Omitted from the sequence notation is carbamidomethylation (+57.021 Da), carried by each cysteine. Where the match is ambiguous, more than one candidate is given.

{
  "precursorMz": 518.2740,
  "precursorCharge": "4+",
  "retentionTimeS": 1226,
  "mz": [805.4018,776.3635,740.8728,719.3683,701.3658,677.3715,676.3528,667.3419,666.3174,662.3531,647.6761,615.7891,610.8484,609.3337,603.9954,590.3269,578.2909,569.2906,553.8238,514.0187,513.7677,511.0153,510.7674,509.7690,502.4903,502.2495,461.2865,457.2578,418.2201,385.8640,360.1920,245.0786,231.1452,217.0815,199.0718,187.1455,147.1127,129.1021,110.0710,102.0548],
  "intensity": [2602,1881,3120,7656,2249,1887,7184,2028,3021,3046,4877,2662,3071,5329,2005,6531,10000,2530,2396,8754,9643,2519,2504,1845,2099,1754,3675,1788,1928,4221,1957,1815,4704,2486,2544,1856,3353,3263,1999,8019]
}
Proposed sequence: (ac)-SDLEERRQVPVEEARSK (prob. 90%)
Modified residues: acetylation on the N-terminus
Molecular formula: C85H144N28O32
Calculated mass: 2069.0501 Da
Precursor mass error: +8.1 ppm
Intensity explained: 74%
Bond coverage: 8 of 16
Measured neutral mass: 2069.067 Da
Order taken from the database: L3-V9, A14-S16
Fragment matches:
a1 102.0548
y1-H2O 129.1021
y1 147.1127
a2 217.0815
y4++ 231.1452
b2 245.0786
y6++ 360.1920
b9+++ 385.8640
b10+++ 418.2201
y4 461.2865
precursor-H2O++++ 513.7677
precursor-NH3++++ 514.0187
b9-H2O++ 569.2906
b9++ 578.2909
y5 590.3269
y15+++ 609.3337
y16+++ 647.6761
b11-H2O++ 667.3419
b11++ 676.3528
y6-H2O 701.3658
y6 719.3683
b12++ 740.8728
b13++ 805.4018

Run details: The sample was prepared from Homo sapiens. The enzyme used for digestion was trypsin. Fragmentation method: HCD.